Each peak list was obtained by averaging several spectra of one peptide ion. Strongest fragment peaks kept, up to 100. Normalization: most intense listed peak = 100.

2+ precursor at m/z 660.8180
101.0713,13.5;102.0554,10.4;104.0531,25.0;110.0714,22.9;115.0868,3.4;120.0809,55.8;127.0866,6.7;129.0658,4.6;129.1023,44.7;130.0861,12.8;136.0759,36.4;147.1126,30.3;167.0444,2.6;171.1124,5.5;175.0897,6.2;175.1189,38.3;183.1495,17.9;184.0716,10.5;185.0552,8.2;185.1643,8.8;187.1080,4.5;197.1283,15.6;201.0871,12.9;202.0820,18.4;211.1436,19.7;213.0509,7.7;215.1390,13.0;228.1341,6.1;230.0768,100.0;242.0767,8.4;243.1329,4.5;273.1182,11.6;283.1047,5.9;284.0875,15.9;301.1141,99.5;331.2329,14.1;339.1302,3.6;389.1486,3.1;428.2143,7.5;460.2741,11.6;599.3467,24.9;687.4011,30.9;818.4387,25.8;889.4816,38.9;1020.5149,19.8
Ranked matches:
1) NDAMAMGAVEALK, very high, 99%
Modified residues: none; Calculated monoisotopic mass: 1319.6214 Da; Bond coverage: 8 of 12; Protein match: D-galactose/methyl-galactoside binding periplasmic protein MglB (mglB, P0AEE5)
Marked peaks:
- int GA-CO, 101.0713
- Imm-E, 102.0554
- Imm-M, 104.0531
- int GA, 129.0658
- y1-H2O, 129.1023
- y1-NH3, 130.0861
- y1, 147.1126
- int AV, 171.1124
- int EA, 201.0871
- a2, 202.0820
- b2-NH3, 213.0509
- int GAV, 228.1341
- b2, 230.0768
- a3, 273.1182
- b3-H2O, 283.1047
- b3-NH3, 284.0875
- b3, 301.1141
- y3, 331.2329
- int DAMA, 389.1486
- y4, 460.2741
- y7, 687.4011
- y8, 818.4387
- y9, 889.4816
- y10, 1020.5149

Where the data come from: The sample was sourced from Escherichia coli. Fragmentation method: HCD.